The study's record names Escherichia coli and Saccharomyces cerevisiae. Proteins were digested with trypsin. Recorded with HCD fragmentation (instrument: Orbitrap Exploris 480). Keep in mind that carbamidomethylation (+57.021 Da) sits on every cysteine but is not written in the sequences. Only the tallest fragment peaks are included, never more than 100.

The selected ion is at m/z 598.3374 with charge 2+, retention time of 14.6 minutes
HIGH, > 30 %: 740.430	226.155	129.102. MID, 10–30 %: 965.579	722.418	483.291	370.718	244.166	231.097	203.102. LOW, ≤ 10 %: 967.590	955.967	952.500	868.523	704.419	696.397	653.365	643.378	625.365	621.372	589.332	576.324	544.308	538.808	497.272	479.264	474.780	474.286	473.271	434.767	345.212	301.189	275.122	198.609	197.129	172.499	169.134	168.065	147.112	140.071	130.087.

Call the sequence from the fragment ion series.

Precursor at m/z 598.3374 and 2+, hence neutral mass 1194.660 Da.

y series, C-terminal residue first, counted from water plus a proton (19.018):
y1 147.112: +128.094 = K
y2 244.166: +97.054 = P
y3 345.212: +101.046 = T
y4 473.271: +128.059 = Q
y5 544.308: +71.037 = A
y6 643.378: +99.070 = V
y7 740.430: +97.052 = P
y8 868.523: +128.093 = K
y9 965.579: +97.056 = P
MH+ - last y ion: 230.09 = a gap that could be E + T

b series, read from the N-terminus, beginning at a proton (1.007):
b2 231.097: +230.090 = a gap that could be E + T, or M + V
b(n) 952.500: +721.403 = an open gap
Subtracting water and the last b ion from MH+: 225.16 = a gap that could be K + P

Putting the steps together: [230.090 Da]PKPVAQTPK. This is not a full sequence.

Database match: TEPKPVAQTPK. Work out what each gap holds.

Gap 230.090 -> TE (230.090)
Whole peptide: calculated 1194.661 Da, measured 1194.660.

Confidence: 99%
Explained peaks:
129.102	y1-H2O
130.087	y1-NH3
147.112	y1
169.134	int(PV-CO)
197.129	int(PV)
203.102	a2
226.155	y2-H2O
231.097	b2
244.166	y2
345.212	y3
370.718	y7^2+
434.767	y8^2+
473.271	y4
474.286	y9-H2O^2+
474.780	y9-NH3^2+
483.291	y9^2+
497.272	int(PVAQT)
538.808	y10-H2O^2+
544.308	y5
589.332	precursor-H2O^2+
621.372	int(PKPVAQ)
625.365	y6-H2O
643.378	y6
722.418	y7-H2O
740.430	y7
868.523	y8
952.500	b9
965.579	y9